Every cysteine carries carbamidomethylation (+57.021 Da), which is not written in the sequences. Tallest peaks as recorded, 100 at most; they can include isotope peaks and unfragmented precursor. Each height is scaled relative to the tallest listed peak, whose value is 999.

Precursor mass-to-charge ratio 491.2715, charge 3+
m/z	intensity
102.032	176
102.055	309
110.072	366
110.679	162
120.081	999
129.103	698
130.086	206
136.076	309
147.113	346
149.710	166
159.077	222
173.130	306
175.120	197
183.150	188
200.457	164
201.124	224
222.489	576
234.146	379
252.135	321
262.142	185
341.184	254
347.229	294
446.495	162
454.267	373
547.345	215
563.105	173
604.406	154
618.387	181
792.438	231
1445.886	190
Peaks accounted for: [(147.113, "y1"), (234.146, "y2"), (347.229, "y3"), (547.345, "y5"), (618.387, "y6"), (792.438, "y8"), (454.267, "b5"), (129.103, "y1-H2O"), (130.086, "y1-NH3"), (183.150, "a2"), (341.184, "int(PATA)"), (102.055, "E immonium")]
Matches:
1) LPATAPESSASILSK (99%)
Formula: C64H110N16O23 | Monoisotopic mass: 1470.7930 Da | Precursor mass error: -0.2 ppm | Explained intensity: 42% | Backbone bonds with an ion: 7 of 14 | From protein: mitochondrial processing peptidase (SMACR_05811, A0A8S8ZMY7) | Measured neutral mass: 1470.793 Da

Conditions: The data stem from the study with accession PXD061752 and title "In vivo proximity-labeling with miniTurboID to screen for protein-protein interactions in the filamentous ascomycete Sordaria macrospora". Sample organism: Sordaria macrospora. Experimental condition: material: mycelium, biotin affinity-enriched proteins; medium: Biomalt maize medium. Protease for the digest: trypsin. The mass spectrometer used for acquisition was Q Exactive HF. Fragment peaks have been charge-reduced to 1+ wherever their charge could be determined.